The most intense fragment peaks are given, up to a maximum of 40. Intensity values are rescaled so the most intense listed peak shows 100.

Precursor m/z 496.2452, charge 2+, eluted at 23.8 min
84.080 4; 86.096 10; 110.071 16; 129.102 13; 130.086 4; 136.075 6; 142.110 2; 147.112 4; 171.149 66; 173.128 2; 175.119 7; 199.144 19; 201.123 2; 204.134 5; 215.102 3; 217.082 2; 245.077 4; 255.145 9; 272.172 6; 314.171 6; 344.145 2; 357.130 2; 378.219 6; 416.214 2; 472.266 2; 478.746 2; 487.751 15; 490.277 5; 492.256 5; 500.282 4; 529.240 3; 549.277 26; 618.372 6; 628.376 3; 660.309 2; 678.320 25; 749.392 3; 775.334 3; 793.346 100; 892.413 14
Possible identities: {"VVDEGGYPR": 0.99}
Modifications: none
Formula: C43H66N12O15
Mass error: -1.2 ppm
Share of listed intensity explained: 73%
Annotated peaks: imm Y 136.075; a2 171.149; y1 175.119; b2 199.144; VD internal 215.102; DE-CO internal 217.082; DE internal 245.077; y2-NH3 255.145; y2 272.172; b3 314.171; VDE internal 344.145; y4 492.256; y5 549.277; y6-H2O 660.309; y6 678.320; y7-H2O 775.334; y7 793.346; y8 892.413

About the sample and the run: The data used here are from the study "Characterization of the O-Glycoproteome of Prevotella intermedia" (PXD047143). The sample was obtained from Prevotella intermedia ATCC 25611 = DSM 20706. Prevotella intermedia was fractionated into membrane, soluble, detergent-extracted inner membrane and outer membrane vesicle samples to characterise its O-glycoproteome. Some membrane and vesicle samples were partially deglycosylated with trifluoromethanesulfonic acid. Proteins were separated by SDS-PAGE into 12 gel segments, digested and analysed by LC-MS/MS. The digest was prepared with trypsin. Spectra were acquired on Orbitrap Fusion Lumos.